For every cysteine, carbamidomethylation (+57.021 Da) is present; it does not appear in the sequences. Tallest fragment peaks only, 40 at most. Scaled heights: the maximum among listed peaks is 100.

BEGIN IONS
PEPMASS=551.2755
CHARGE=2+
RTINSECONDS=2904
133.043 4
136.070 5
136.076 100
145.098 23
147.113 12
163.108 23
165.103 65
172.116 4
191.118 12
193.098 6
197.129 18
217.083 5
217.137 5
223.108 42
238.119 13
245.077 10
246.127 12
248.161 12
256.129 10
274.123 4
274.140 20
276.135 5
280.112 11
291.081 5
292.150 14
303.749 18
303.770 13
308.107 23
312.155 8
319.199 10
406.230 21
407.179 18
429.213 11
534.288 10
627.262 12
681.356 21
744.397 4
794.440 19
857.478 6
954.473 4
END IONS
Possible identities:
1. FCLFQSATK (confidence 99%)
Modified residues: only the fixed ones | Theoretical neutral mass: 1100.5325 Da | Intensity explained: 23% | Cleavages seen: 8 of 8 | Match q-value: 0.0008
Assigned peaks: immonium C(cam) (133.043), y1 (147.113), y2 (248.161), a2 (280.112), b2 (308.107), y3 (319.199), y4 (406.230), y5 (534.288), y6 (681.356), y7 (794.440), y8 (954.473)

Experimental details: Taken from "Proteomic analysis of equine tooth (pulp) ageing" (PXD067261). Biological source: Equus caballus. Conditions of this sample: material: dental pulp of cheek tooth; extract: guanidine hydrochloride extract. The protein sample was treated with trypsin for digestion. Data were collected on Q Exactive HF.